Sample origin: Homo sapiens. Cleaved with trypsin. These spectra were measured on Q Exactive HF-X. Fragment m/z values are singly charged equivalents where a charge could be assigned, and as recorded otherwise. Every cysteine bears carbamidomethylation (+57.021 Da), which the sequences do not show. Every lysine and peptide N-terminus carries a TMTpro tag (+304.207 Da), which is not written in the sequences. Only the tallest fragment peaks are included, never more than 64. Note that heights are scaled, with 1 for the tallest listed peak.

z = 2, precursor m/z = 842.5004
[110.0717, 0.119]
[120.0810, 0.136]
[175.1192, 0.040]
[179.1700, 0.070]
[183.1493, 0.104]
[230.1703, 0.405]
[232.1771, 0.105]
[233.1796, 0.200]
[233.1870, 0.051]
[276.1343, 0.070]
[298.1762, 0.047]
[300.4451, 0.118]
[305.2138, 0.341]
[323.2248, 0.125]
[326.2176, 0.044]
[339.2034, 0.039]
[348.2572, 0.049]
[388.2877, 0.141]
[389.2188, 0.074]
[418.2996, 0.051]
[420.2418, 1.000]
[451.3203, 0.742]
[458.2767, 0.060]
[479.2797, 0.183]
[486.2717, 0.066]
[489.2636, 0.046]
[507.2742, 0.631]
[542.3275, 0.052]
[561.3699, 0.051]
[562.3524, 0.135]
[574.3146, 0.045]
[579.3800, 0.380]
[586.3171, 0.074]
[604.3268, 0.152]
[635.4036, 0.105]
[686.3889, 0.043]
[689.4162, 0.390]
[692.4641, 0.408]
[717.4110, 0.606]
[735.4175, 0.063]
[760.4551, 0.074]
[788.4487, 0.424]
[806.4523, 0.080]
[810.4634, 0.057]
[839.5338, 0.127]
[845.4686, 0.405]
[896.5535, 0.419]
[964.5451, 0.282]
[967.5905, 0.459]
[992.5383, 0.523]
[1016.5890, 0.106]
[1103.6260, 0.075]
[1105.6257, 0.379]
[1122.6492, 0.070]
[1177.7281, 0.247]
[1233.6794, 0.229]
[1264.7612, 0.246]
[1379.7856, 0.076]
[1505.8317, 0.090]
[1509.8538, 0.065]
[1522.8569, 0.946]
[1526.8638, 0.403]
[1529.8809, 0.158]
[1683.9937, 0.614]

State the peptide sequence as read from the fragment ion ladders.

The precursor ion (m/z 842.5004, charge 2+) has a neutral mass of 1682.986 Da.

The y ladder begins at 19.018 (water plus a proton) and is read from the C-terminus:
y1 451.3203: +432.3025 = K(+304.21)
y2 579.3800: +128.0597 = Q
y3 692.4641: +113.0841 = L/I
y4 839.5338: +147.0697 = F
y5 896.5535: +57.0197 = G
y6 967.5905: +71.0370 = A
y8 1177.7281: +210.1376 = tentatively L/I + P, order unknown
y9 1264.7612: +87.0331 = S
Last y -> MH+ (whole peptide): 419.23 = D with the terminal +304.21

b series (read from the N-terminus; start 1.007, a proton):
b1 420.2418: +419.2345 = D with the terminal +304.21
b2 507.2742: +87.0324 = S
b3 604.3268: +97.0526 = P
b4 717.4110: +113.0842 = L/I
b5 788.4487: +71.0377 = A
b6 845.4686: +57.0199 = G
b7 992.5383: +147.0697 = F
b8 1105.6257: +113.0874 = L/I
b9 1233.6794: +128.0537 = Q
Difference between MH+ less water and the last b ion: 432.30 = K(+304.21)

The matched peptide is DSPIAGFLQK, calculated mass 1682.985 Da. The steps do not tell L from I, so the letters chosen there are not shown by the ladders.

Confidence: 99%
Fragment annotation:
imm F 120.0810
int AGF 276.1343
int SPI 298.1762
cleaved tag 305.2138
int PIAG 339.2034
int FLQ 389.2188
b1 420.2418
y1 451.3203
a2 479.2797
int PIAGF 486.2717
b2-18 489.2636
b2 507.2742
y2-18 561.3699
y2-17 562.3524
y2 579.3800
b3-18 586.3171
b3 604.3268
a4 689.4162
y3 692.4641
b4 717.4110
a5 760.4551
b5 788.4487
y4 839.5338
b6 845.4686
y5 896.5535
a7 964.5451
y6 967.5905
b7 992.5383
b8 1105.6257
y8 1177.7281
b9 1233.6794
y9 1264.7612
precursor 1683.9937